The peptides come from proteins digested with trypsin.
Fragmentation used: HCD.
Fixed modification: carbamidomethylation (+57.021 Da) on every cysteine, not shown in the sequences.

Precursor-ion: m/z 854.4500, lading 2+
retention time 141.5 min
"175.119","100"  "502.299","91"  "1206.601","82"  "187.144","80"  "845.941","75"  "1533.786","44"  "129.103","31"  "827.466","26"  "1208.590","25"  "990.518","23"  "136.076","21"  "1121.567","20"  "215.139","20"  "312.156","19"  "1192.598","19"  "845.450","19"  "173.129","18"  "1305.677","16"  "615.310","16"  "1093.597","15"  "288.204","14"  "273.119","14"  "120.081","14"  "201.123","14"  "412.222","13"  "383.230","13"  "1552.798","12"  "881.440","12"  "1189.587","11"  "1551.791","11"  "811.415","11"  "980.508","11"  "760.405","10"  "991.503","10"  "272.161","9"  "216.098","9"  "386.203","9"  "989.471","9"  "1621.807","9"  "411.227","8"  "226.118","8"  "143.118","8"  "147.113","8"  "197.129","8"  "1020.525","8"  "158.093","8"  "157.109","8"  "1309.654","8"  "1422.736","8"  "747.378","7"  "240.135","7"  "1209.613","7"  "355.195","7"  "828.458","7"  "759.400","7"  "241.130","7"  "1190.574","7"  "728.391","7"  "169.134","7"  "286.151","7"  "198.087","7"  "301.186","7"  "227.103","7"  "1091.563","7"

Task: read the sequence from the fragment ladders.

Precursor record: m/z 854.4500 | charge 2+ | neutral mass 1706.885 Da.

y series (read from the C-terminus; start 19.018, water plus a proton):
y1 175.119: +156.101 = R
y? 502.299: +327.180 = a gap of unknown composition
y? 881.440: +379.141 = a gap of unknown composition
y? 980.508: +99.068 = V
y? 1093.597: +113.089 = L/I
y? 1309.654: +216.057 = a gap that could be D + T, or E + S
y? 1422.736: +113.082 = L/I
y? 1551.791: +129.055 = E
Final y -> MH+: 156.10 = R

b series, N-terminal residue first, counted from a proton (1.007):
b2 286.151: +285.144 = a gap that could be E + R, or V + W
b? 615.310: +329.159 = a gap of unknown composition
b? 728.391: +113.081 = L/I
b? 827.466: +99.075 = V
b? 990.518: +163.052 = Y
b? 1091.563: +101.045 = T
b? 1206.601: +115.038 = D
b? 1305.677: +99.076 = V
b? 1533.786: +228.109 = a gap that could be D + L/I, or E + V, or M + P
Interval from the last b ion to the full peptide (MH+ less H2O): 156.10 = R

Combined: REL<gap 216.057>LVYTDV<gap 228.109>R. These steps give only the mass of each gap. Leu and Ile weigh the same, so both are written L.

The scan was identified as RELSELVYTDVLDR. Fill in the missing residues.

Gap 216.057 -> SE (216.075)
Gap 228.109 -> LD (228.111)
Total: 1706.884 Da calculated, 1706.885 Da from the precursor.

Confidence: firm, 99%
Peak identities: 136.076 [Y immonium]; 157.109 [y1-18]; 158.093 [y1-17]; 173.129 [LS-28 internal]; 175.119 [y1]; 201.123 [LS internal]; 273.119 [y2-17]; 286.151 [b2]; 386.203 [y3-17]; 502.299 [y4]; 615.310 [b5]; 728.391 [b6]; 827.466 [b7]; 845.450 [prec-18(2+)]; 845.941 [prec-17(2+)]; 881.440 [y7]; 980.508 [y8]; 990.518 [b8]; 1091.563 [b9]; 1093.597 [y9]; 1189.587 [b10-17]; 1206.601 [b10]; 1305.677 [b11]; 1309.654 [y11]; 1422.736 [y12]; 1533.786 [b13]; 1551.791 [y13]; 1552.798 [y13+i]